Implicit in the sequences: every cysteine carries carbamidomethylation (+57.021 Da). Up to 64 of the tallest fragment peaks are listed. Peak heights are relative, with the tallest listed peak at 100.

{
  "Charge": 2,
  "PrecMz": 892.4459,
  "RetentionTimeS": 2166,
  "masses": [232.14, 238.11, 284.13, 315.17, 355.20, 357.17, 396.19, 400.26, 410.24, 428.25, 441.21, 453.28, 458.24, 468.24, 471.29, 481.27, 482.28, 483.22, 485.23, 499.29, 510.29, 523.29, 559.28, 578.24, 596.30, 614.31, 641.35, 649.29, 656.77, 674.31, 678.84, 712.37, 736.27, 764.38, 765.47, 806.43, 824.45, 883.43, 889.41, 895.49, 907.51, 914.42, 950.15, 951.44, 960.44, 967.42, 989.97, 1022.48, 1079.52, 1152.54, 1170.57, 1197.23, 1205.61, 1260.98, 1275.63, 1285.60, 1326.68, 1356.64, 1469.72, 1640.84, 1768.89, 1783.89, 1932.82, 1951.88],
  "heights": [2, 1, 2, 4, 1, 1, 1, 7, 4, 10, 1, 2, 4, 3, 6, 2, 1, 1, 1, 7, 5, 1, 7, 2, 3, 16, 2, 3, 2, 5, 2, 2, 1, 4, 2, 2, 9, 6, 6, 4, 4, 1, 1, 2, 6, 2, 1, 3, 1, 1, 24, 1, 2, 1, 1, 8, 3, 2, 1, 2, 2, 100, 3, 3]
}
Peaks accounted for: 232.14 = y2 +GR | 458.24 = y4 +PE | 559.28 = y5 +T | 674.31 = y6 +D | 889.41 = y8 +TN | 960.44 = y9 +A | 1170.57 = y11 +PI | 1285.60 = y12 +D | 1356.64 = y13 +A | 1469.72 = y14 +I | 315.17 = b4 | 428.25 = b5 +I | 499.29 = b6 +A | 614.31 = b7 +D | 824.45 = b9 +PI | 895.49 = b10 +A | 1326.68 = b14 | 441.21 = y4-NH3 | 1152.54 = y11-H2O | 410.24 = b5-H2O | 481.27 = b6-H2O | 596.30 = b7-H2O | 806.43 = b9-H2O | 400.26 = a5 | 883.43 = parent-H2O++ | 1783.89 = parent
Assignment: SGLGIADPIATNDTPEGR
Match confidence: 99%
Mods: none
Calculated mass: 1782.8748 Da
Precursor mass error: +1.4 ppm
Share of listed intensity explained: 75%
Organism: Flavobacterium johnsoniae
Peptide ends: one end was not made by the enzyme

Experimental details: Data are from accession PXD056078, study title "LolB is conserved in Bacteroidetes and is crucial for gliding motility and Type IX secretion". This sample is of Flavobacterium johnsoniae origin. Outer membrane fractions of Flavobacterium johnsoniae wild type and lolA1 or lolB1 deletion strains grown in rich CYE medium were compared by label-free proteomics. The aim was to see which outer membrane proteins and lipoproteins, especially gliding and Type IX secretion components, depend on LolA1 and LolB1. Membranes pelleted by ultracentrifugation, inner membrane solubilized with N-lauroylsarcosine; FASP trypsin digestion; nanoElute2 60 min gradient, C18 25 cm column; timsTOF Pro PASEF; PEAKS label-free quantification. Proteolytic enzyme: trypsin. The measurements were made on timsTOF Pro.